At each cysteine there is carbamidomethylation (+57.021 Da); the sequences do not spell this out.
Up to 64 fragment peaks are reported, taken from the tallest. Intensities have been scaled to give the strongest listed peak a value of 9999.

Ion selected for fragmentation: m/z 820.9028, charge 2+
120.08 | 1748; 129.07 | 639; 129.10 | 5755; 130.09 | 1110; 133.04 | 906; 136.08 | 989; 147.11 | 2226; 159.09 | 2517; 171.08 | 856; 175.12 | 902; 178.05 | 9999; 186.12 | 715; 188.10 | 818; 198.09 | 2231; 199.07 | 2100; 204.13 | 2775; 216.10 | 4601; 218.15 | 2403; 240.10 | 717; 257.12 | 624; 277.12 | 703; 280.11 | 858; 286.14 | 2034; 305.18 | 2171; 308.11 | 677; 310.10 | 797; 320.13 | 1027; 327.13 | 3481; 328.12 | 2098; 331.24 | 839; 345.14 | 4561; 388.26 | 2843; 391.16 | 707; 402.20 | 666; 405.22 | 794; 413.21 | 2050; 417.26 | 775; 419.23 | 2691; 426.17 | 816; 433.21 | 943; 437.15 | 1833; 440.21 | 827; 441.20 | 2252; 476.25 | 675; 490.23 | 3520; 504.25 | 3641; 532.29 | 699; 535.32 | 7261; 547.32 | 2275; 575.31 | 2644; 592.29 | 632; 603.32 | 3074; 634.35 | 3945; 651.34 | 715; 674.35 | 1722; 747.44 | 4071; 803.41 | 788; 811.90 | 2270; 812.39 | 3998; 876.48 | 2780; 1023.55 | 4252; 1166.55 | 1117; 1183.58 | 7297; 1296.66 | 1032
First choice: QSEICFELSKNTGK (99%)
Mods: only the fixed ones
Molecular formula: C69H113N19O25S
Mass error: +2.1 ppm
Bond coverage: 12 of 13
Source protein: Uncharacterized protein (DPMN_101509, A0A9D4R964)
Position in protein: 101-114
Order taken from the database: Q1-S2
Peak labels:
147.11	y1
204.13	y2
305.18	y3
419.23	y4
547.32	y5
634.35	y6
747.44	y7
876.48	y8
1023.55	y9
1183.58	y10
592.29	y10^2+
1296.66	y11
216.10	b2
345.14	b3
129.10	y1-H2O
130.09	y1-NH3
186.12	y2-H2O
402.20	y4-NH3
1166.55	y10-NH3
198.09	b2-H2O
199.07	b2-NH3
327.13	b3-H2O
328.12	b3-NH3
440.21	b4-H2O
441.20	b4-NH3
188.10	a2
811.90	precursor-H2O^2+
812.39	precursor-NH3^2+
277.12	FE internal
280.11	CF-CO internal
308.11	CF internal
437.15	CFE internal
120.08	Imm-F
133.04	Imm-C(cam)

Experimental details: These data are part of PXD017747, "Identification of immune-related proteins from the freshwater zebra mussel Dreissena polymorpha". Source species: Dreissena polymorpha. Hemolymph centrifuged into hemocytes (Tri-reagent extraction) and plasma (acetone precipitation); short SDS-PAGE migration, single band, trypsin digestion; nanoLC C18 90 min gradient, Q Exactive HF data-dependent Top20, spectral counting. Enzymatic digestion was performed using trypsin. Measurements were performed with Q Exactive HF as the instrument.